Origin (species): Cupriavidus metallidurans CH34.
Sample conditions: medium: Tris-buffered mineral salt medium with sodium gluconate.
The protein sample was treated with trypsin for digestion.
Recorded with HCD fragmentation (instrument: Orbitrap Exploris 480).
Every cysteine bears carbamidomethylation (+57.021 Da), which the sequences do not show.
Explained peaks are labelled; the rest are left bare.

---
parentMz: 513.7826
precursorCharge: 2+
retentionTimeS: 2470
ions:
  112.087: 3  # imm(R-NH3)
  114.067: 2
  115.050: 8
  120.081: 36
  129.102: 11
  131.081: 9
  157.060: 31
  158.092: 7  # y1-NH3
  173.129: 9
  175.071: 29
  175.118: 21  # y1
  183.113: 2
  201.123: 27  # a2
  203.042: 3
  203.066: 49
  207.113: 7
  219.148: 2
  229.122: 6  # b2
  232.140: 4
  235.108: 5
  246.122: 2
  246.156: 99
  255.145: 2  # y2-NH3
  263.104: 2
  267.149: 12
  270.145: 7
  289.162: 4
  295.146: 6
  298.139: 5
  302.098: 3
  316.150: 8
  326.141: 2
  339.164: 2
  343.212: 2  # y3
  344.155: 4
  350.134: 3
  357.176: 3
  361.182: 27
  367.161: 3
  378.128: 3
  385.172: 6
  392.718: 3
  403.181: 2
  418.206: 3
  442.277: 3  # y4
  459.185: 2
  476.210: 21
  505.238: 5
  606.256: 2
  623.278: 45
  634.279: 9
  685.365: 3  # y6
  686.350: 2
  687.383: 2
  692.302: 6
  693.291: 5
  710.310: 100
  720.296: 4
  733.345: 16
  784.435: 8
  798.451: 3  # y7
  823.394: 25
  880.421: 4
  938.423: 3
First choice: VEINEVAPR, 0.90
Modified residues: none
Molecular formula: C44H75N13O15
Monoisotopic mass: 1025.5506 Da
Mass error: +0.1 ppm
Matched intensity: 10%
Bond coverage: 5 of 8
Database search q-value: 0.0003
Protein: Hydroxymethylglutaryl-CoA lyase (Rmet_2124, Q1LLH3)
Species: Cupriavidus metallidurans
Looks chimeric with: SDLSFDDAR (2+, m/z 513.23): b2 203.07, y2 246.16, b3 316.15, y3 361.18, b4 403.18, y4 476.21, y5 623.28, y6 710.31, y7 823.39, y8 938.42